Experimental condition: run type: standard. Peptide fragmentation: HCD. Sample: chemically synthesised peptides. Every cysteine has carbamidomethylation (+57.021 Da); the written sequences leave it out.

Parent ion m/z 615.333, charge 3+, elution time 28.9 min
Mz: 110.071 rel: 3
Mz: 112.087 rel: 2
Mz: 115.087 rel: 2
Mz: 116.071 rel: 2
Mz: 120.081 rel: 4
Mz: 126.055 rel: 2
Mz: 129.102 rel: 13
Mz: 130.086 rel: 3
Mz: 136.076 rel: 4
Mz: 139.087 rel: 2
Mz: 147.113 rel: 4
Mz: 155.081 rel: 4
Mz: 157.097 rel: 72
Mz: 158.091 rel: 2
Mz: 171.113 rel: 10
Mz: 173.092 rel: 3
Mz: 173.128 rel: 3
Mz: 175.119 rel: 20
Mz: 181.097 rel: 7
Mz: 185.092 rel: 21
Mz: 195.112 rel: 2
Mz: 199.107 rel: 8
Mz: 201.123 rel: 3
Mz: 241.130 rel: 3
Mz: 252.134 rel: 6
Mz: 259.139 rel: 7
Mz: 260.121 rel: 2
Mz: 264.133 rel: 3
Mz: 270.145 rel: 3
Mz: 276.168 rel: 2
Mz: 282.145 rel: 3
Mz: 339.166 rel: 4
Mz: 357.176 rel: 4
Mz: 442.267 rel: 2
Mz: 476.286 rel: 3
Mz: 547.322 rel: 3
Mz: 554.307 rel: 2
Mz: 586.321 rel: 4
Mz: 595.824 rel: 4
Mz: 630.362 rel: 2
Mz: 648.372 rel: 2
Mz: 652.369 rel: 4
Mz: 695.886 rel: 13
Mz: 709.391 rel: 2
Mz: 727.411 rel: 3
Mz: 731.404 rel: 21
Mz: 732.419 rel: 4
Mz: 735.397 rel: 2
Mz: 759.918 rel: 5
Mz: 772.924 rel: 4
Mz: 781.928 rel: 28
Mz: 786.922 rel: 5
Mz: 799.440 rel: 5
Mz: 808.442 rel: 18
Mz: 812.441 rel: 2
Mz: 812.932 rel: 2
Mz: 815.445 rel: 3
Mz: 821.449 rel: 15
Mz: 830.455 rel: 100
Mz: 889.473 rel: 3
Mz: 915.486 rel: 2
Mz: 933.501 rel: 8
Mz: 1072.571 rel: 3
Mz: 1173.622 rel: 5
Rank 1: SPPTASLTRTPSTASLTR
How sure: almost certain
Modified residues: none; Elemental formula: C77H134N24O28; Calculated mass: 1842.9799 Da
Fragment ions:
830.455: y16^2
157.097: a2
781.928: y15^2
731.404: y14^2
185.092: b2
175.119: y1
821.449: y16-H2O^2
695.886: y13^2
171.113: internal PT-CO
199.107: internal PT
933.501: y9
181.097: internal PT-H2O
259.139: y2-NH3
252.134: internal PTA-H2O
1173.622: y11-NH3
357.176: internal PTAS
772.924: y15-H2O^2
586.321: y17^3
595.824: y11^2
652.369: y12^2
155.081: internal TA-H2O
270.145: internal PTA
1072.571: y10-NH3
173.128: internal SL-CO
547.322: y5
201.123: internal SL
282.145: b3
173.092: internal TA
264.133: b3-H2O
476.286: y4
195.112: internal PP
648.372: y6
112.087: imm(R-NH3)
915.486: y9-H2O
630.362: y6-H2O
735.397: y7
276.168: y2
158.091: y1-NH3